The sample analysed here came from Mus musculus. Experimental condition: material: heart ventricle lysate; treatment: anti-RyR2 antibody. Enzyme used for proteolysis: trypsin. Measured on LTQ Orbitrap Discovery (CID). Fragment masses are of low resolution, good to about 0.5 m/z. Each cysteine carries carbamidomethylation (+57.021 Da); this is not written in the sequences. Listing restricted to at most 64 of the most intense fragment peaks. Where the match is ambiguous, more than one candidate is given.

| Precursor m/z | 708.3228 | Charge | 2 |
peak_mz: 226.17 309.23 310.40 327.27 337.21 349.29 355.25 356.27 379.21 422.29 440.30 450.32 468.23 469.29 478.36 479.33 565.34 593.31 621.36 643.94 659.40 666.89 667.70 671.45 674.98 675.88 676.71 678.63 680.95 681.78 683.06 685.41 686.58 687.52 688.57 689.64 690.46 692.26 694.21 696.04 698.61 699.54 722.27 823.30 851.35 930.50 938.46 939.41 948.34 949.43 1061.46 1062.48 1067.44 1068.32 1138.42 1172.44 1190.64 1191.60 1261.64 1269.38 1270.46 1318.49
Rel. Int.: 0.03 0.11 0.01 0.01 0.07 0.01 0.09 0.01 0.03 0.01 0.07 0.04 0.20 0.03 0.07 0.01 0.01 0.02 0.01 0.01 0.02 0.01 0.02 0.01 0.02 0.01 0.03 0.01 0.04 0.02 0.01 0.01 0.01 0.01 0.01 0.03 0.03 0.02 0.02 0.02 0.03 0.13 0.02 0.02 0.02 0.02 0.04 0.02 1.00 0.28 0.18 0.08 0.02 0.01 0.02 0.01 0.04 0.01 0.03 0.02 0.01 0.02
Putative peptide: PGAELPEEDEAMK (prob. 99%)
PTMs: none | Chemical formula: C59H94N14O24S | Share of listed intensity explained: 77% | Cleavages seen: 8 of 12 | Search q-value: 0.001
Peak identities: y4 = 478.36, y5 = 593.31, y6 = 722.27, y8 = 948.34, y9 = 1061.46, y10 = 1190.64, y11 = 1261.64, b3 = 226.17, b4 = 355.25, b5 = 468.23, b9 = 938.46, b10 = 1067.44, b4-H2O = 337.21, b5-H2O = 450.32, a5 = 440.30, parent-H2O^2+ = 699.54, b4 13C = 356.27, b5 13C = 469.29, y4 13C = 479.33, b9 13C = 939.41, y8 13C = 949.43, y9 13C = 1062.48, b10 13C = 1068.32, y10 13C = 1191.60